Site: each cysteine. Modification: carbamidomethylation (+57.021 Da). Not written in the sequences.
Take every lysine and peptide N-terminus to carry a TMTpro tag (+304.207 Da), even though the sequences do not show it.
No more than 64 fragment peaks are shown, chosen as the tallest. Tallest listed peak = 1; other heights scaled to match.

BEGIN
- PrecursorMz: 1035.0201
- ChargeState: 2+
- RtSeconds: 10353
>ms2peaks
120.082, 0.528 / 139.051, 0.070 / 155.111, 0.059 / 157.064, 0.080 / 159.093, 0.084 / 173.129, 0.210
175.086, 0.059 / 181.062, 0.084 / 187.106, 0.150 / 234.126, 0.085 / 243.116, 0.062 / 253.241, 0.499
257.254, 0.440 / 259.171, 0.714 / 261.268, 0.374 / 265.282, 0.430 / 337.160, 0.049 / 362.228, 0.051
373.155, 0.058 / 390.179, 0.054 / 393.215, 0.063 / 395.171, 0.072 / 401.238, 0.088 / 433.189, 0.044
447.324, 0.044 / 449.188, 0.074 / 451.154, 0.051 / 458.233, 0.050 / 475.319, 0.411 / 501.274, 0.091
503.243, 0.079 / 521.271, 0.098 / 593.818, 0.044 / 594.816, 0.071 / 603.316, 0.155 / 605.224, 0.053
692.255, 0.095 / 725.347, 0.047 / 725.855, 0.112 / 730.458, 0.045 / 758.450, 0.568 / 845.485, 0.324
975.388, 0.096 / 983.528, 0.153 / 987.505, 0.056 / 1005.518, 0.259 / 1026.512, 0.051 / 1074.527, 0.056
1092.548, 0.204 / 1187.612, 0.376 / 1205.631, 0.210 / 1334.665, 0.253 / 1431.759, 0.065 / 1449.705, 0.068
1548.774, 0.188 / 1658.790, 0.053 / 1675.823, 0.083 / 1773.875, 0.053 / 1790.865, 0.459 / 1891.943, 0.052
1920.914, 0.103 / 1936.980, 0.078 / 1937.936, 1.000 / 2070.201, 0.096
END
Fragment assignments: {"F immonium": 120.082, "W immonium": 159.093, "QNF internal": 390.179, "y3": 393.215, "a2": 447.324, "b2": 475.319, "y4": 521.271, "y5-NH3": 603.316, "a4": 730.458, "b4": 758.450, "b5": 845.485, "b6-H2O": 987.505, "b6": 1005.518, "p-NH3²⁺": 1026.512, "b7-H2O": 1074.527, "b7": 1092.548, "b8-H2O": 1187.612, "b8": 1205.631, "b9": 1334.665, "b10": 1449.705, "b11": 1548.774, "b12-H2O": 1658.790, "b13-NH3": 1773.875, "b13": 1790.865, "b14-NH3": 1920.914, "b14": 1937.936}
Suggested sequence: GLPWSCSIEDVQNFL (confidence 99%)
Mods: only the fixed ones
Molecular formula: C87[13C]7H142N20[15N]2O28S
Error: -0.2 ppm
Protein's organism: Cricetulus griseus
Observed mass: 2068.026 Da
Cleavage: one end was not made by the enzyme
Residues whose order the peaks leave open: G1-L2, P3-W4

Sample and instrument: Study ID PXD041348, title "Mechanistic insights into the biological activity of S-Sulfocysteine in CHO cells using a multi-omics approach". The sample was taken from Cricetulus griseus. The sample: run type: fraction series; strain: CHO-K1 GS; material: cells; extract: tryptic peptides, high pH reversed-phase fraction; fraction: fraction 3. Proteolysis was carried out with trypsin. Acquired on timsTOF Pro.